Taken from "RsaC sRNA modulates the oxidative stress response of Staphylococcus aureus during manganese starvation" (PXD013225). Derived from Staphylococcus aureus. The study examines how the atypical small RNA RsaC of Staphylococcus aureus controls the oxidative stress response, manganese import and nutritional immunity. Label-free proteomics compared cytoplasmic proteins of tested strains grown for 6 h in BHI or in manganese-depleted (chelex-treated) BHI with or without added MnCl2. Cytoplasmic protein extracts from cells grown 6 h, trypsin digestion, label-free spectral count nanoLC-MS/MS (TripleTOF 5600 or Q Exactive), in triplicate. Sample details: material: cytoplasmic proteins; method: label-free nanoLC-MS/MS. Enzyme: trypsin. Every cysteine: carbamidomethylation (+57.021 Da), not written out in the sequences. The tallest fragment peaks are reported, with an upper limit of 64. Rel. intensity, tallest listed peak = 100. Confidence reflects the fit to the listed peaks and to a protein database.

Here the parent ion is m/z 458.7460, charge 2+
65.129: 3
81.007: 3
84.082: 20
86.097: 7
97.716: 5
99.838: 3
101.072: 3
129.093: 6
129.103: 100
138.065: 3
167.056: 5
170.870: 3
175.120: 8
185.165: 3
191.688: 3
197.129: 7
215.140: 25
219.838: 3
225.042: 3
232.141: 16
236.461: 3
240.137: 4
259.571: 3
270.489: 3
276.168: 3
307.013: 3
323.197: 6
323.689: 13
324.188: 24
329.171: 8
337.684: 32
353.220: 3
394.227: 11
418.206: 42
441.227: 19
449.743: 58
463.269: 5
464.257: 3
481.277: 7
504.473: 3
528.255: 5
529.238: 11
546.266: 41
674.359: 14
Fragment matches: y1 +R = 175.12 | y2 +G = 232.14 | y4 +GE = 418.21 | y5 +Q = 546.27 | y6 +K = 674.36 | y6++ = 337.68 | y7++ +L = 394.23 | y5-H2O = 528.26 | y5-NH3 = 529.24 | y6-NH3++ = 329.17 | b3-H2O = 353.22 | b4-H2O = 481.28 | a2 = 215.14 | precursor-H2O++ = 449.74 | immonium K-NH3 = 84.08 | immonium L/I = 86.10 | immonium Q = 101.07
Shortlist:
  ELKQGEGR: 0.99
Chemical formula: C37H65N13O14
Bonds covered: 6 of 7
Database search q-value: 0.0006
Protein: Alanine dehydrogenase 1 (ald1, P63478)
Position in protein: 8-15
Precursor neutral mass: 915.477 Da